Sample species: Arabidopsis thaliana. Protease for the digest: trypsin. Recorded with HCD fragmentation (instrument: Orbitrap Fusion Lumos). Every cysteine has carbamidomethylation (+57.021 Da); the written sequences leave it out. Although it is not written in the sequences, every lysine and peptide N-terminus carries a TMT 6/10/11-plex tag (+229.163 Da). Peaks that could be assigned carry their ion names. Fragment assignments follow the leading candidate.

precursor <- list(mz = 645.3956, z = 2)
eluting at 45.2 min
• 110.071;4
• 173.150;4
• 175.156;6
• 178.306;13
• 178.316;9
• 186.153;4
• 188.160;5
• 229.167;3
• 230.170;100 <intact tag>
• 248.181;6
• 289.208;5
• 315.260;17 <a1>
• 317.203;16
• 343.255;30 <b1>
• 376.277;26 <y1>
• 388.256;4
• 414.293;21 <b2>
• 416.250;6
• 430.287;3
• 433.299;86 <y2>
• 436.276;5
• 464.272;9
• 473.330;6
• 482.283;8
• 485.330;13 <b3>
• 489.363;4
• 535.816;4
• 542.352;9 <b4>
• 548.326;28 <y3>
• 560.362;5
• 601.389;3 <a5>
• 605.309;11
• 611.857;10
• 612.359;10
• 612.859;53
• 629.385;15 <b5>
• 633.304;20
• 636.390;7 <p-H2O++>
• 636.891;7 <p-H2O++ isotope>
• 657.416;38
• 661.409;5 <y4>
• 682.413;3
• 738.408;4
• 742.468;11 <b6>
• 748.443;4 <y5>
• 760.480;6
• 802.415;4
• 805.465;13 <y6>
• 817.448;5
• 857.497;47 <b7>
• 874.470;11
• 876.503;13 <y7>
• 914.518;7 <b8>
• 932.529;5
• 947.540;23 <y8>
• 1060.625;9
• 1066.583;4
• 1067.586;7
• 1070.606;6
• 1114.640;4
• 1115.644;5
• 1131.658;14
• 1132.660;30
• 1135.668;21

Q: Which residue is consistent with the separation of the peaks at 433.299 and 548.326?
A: The step is 115.027; asparagine (N) with deamidation has residue mass 115.027 and matches it.

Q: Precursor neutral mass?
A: The expression (m/z − 1.00728) × 2 evaluates to 1288.777 Da.

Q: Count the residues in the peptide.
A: 9 residues long.

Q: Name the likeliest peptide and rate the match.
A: LAAGSLN(deam)GK (prob. 0.99)